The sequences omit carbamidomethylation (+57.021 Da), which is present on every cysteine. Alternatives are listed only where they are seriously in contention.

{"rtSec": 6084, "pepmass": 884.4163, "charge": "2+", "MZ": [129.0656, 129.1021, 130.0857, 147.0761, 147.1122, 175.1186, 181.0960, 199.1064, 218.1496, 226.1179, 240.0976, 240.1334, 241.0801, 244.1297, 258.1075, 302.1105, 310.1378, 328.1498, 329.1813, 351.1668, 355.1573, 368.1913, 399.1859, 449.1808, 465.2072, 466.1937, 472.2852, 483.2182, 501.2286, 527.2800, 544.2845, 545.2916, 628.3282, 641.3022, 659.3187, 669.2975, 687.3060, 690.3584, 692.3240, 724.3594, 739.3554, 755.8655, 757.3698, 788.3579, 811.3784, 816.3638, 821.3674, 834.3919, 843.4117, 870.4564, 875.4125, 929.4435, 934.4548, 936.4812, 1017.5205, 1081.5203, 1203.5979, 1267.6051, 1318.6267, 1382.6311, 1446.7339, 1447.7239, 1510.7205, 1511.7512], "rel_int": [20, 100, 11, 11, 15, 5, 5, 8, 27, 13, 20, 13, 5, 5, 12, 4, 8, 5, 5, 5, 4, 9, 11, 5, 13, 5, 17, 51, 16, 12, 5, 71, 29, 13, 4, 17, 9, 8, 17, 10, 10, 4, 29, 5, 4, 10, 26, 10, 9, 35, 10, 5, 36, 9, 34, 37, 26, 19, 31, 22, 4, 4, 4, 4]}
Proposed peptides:
- EQKDWFIEM(+15.99)PTEAK (prob. 99%)
Modifications: oxidation on M9 | Molecular formula: C79H118N18O26S | Theoretical neutral mass: 1766.8185 Da | Mass error: -0.3 ppm | Explained intensity: 80% | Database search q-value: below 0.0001 | Order not fixed by the main ion series: E1-Q2, P10-E12
Peak assignments: 129.1021 y1-H2O, 130.0857 y1-NH3, 147.1122 y1, 181.0960 PT-H2O internal, 199.1064 PT internal, 218.1496 y2, 240.0976 b2-H2O, 241.0801 b2-NH3, 244.1297 KD internal, 258.1075 b2, 302.1105 DW internal, 310.1378 PTE-H2O internal, 328.1498 PTE internal, 329.1813 y3-H2O, 368.1913 b3-H2O, 399.1859 PTEA internal, 449.1808 DWF internal, 483.2182 b4-H2O, 501.2286 b4, 527.2800 y5-H2O, 545.2916 y5, 628.3282 y6-CH4SO, 669.2975 b5-H2O, 687.3060 b5, 692.3240 y6, 755.8655 y12++, 757.3698 y7-CH4SO, 816.3638 b6-H2O, 821.3674 y7, 870.4564 y8-CH4SO, 875.4125 precursor-H2O++, 929.4435 b7-H2O, 934.4548 y8, 1017.5205 y9-CH4SO, 1081.5203 y9, 1203.5979 y10-CH4SO, 1267.6051 y10, 1318.6267 y11-CH4SO, 1382.6311 y11, 1510.7205 y12

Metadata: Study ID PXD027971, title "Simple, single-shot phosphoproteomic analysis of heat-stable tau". The study covers Macaca mulatta and Rattus norvegicus. Experimental condition: material: dorsolateral prefrontal cortex; time: 15.5 years of age; age group: young; extract: heat-stable fraction, total lysate (unenriched). Protease: trypsin. For these measurements the instrument was Q Exactive.